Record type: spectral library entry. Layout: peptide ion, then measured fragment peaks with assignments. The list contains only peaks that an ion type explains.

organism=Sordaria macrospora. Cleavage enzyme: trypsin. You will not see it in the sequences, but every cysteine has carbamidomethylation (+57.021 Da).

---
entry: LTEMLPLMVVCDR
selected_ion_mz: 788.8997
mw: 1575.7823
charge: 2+
MZ: [175.119, 183.149, 187.144, 197.129, 211.144, 215.139, 217.136, 231.097, 233.096, 245.132, 261.091, 326.171, 342.184, 344.130, 344.181, 362.138, 374.175, 441.254, 447.228, 450.177, 457.213, 475.222, 495.249, 549.246, 560.311, 570.296, 588.302, 648.314, 779.353, 892.438, 972.464, 989.491, 1102.576, 1233.613, 1362.658]
i: [49, 15, 25, 52, 20, 40, 12, 36, 11, 20, 32, 91, 16, 12, 95, 68, 12, 28, 22, 18, 32, 75, 22, 40, 22, 23, 11, 40, 63, 34, 18, 1000, 109, 64, 45]
assignment: ["y1", "internal-LP-CO", "a2", "b2-H2O", "internal-LP", "b2", "internal-ML-CO", "internal-TE", "internal-EM-CO", "internal-ML", "internal-EM", "b3-H2O", "internal-MLP", "internal-TEM-H2O", "b3", "internal-TEM", "internal-EML", "internal-PLMV", "a4", "y3", "b4-H2O", "b4", "y8++", "y4", "a5", "b5-H2O", "b5", "y5", "y6", "y7", "y8-NH3", "y8", "y9", "y10", "y11"]
Assignment confidence: 99%

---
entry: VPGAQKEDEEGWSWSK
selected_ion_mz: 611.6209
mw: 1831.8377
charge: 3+
MZ: [127.086, 129.066, 129.102, 130.086, 147.113, 155.082, 159.092, 169.133, 197.129, 200.102, 216.134, 226.118, 234.145, 244.108, 245.077, 246.123, 257.124, 274.120, 325.190, 354.176, 420.224, 482.272, 507.258, 578.594, 693.334, 746.333, 750.362, 810.352, 818.858, 879.401, 1008.431, 1123.469, 1252.506, 1380.601, 1579.703, 1716.756]
i: [52, 72, 552, 235, 272, 266, 672, 374, 156, 30, 138, 158, 759, 32, 42, 54, 79, 48, 50, 427, 490, 67, 735, 131, 312, 79, 1000, 195, 318, 499, 319, 371, 173, 411, 125, 142]
assignment: ["internal-PG-CO", "internal-GA", "y1-H2O", "y1-NH3", "y1", "internal-PG", "imm(W)", "a2", "b2", "internal-AQ", "y2-H2O", "internal-PGA", "y2", "internal-GW", "internal-ED", "internal-WS-CO", "internal-GAQ", "internal-WS", "b4", "internal-PGAQ", "y3", "internal-PGAQK", "y4", "y15+++", "y5", "y12-NH3++", "y6", "y14-NH3++", "y14++", "y7", "y8", "y9", "y10", "y11", "y13", "y15-NH3"]
Assignment confidence: 99%

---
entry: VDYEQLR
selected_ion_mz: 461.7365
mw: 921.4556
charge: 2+
MZ: [72.081, 84.045, 86.097, 88.040, 101.071, 102.055, 136.076, 175.119, 187.108, 215.103, 258.109, 265.119, 271.177, 288.202, 293.113, 354.686, 416.261, 421.168, 545.303, 708.368, 805.381, 823.394]
i: [1000, 65, 240, 42, 87, 51, 307, 138, 248, 218, 15, 58, 13, 52, 23, 33, 234, 24, 270, 577, 22, 347]
assignment: ["imm(V)", "imm(E-H2O)", "imm(L/I)", "imm(D)", "imm(Q)", "imm(E)", "imm(Y)", "y1", "a2", "b2", "internal-EQ", "internal-YE-CO", "y2-NH3", "y2", "internal-YE", "y5++", "y3", "internal-YEQ", "y4", "y5", "y6-H2O", "y6"]
Assignment confidence: 99%

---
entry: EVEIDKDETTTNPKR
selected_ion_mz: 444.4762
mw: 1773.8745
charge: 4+
MZ: [175.120, 185.093, 200.637, 201.123, 203.103, 211.108, 216.098, 217.082, 226.155, 229.118, 244.129, 245.078, 249.145, 257.659, 299.669, 303.214, 340.151, 359.156, 383.240, 397.210, 400.267, 435.554, 464.745, 472.243, 473.752, 488.198, 497.283, 514.309, 516.261, 531.264, 586.802, 595.313, 598.329, 615.356, 643.817, 652.825, 699.375, 716.408, 811.374, 817.452, 946.493, 1043.512, 1061.523, 1286.627, 1417.733, 1528.761]
i: [311, 79, 101, 579, 73, 346, 20, 64, 25, 122, 175, 102, 33, 69, 24, 58, 222, 90, 37, 133, 1000, 383, 59, 27, 54, 35, 182, 577, 109, 265, 32, 178, 143, 860, 77, 261, 73, 566, 46, 488, 44, 76, 150, 146, 330, 927]
assignment: ["y1", "internal-TT-H2O", "y3++", "a2", "internal-TT", "b2-H2O", "internal-TN", "internal-DE-CO", "internal-PK", "b2", "internal-DK", "internal-DE", "y4-NH3++", "y4++", "y5-NH3++", "y2", "b3-H2O", "internal-DKD", "y3-NH3", "y10+++", "y3", "y11+++", "y8-H2O++", "internal-IDKD", "y8++", "internal-DKDE", "y4-NH3", "y4", "y13+++", "y9++", "y10-NH3++", "y10++", "y5-NH3", "y5", "y11-H2O++", "y11++", "y6-NH3", "y6", "b7-H2O", "y7", "y8", "y9-H2O", "y9", "y11-H2O", "y12", "y13-H2O"]
Assignment confidence: 99%